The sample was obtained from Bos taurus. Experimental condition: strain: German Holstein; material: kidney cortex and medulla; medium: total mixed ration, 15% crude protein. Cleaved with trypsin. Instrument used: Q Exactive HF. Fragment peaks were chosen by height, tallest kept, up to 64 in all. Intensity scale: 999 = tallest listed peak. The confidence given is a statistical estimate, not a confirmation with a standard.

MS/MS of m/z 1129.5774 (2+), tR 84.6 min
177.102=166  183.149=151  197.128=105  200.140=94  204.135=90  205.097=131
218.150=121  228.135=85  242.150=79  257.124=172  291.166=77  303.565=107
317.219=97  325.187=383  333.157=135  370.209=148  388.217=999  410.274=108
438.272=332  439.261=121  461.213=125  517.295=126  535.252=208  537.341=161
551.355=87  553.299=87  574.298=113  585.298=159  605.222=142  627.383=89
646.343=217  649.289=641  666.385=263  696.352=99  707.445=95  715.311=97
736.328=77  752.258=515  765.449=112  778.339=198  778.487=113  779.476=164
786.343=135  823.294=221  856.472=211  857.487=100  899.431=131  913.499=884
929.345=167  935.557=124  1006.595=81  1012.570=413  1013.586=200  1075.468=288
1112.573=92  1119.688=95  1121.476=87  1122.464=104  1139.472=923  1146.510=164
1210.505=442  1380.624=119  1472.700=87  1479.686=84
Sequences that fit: {"LDLPINIVGLAPLC(triox)ENM(ox)PSGK": 0.90}
PTMs: trioxidation on C14 and oxidation on M17
Molecular formula: C97H164N24O33S2
Precursor error: +3.0 ppm
Share of listed intensity explained: 57%
Bonds covered: 14 of 20
Protein match: Cytosol aminopeptidase (LAP3, P00727)
Assigned peaks: y2 (204.135); internal GLA (242.150); y3 (291.166); internal PIN (325.187); y4-H2O (370.209); y4 (388.217); internal LPIN (438.272); b4 (439.261); y5 (535.252); internal PINIV (537.341); y6-CH4SO (585.298); internal PLC(triox)EN (605.222); y6 (649.289); b6 (666.385); internal PLC(triox)ENM(ox) (752.258); y7 (778.339); b7 (779.476); y8 (929.345); b9 (935.557); y10-CH4SO (1075.468); b11 (1119.688); y10-H2O (1121.476); y10-NH3 (1122.464); y10 (1139.472); y11-CH4SO (1146.510); y11 (1210.505); y13 (1380.624); y14 (1479.686)